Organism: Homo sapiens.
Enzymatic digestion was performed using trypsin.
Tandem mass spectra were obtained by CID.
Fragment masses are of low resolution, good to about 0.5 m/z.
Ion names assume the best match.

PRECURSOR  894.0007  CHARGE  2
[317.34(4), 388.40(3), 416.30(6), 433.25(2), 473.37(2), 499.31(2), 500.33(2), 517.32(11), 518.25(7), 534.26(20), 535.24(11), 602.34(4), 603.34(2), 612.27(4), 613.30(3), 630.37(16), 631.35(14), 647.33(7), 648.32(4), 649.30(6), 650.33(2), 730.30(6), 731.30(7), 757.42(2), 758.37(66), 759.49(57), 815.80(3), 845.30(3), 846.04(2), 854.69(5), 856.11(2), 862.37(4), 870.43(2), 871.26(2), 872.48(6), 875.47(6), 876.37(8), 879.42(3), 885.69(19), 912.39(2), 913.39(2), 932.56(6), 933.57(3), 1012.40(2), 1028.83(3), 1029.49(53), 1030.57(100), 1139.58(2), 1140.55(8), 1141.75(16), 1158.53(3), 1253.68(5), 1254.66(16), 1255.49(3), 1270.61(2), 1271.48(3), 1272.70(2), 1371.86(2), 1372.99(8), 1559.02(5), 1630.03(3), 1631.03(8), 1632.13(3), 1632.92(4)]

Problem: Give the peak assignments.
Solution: 758.37 b5, 1029.49 y8, 534.26 y3, 885.69 precursor-17^2+, 630.37 b4, 517.32 b3, 1140.55 y9-17, 932.56 y7, 649.30 y4, 875.47 y6, 612.27 b4-18, 602.34 a4, 933.57 y7 M+1, 388.40 a2, 499.31 b3-18, 650.33 y4 M+1, 1012.40 y8-17, 1139.58 y9-18, 433.25 y2, 1270.61 y10

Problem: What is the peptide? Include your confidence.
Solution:
1. (tmt)-SVTLQPGPEDTGK(tmt): 99%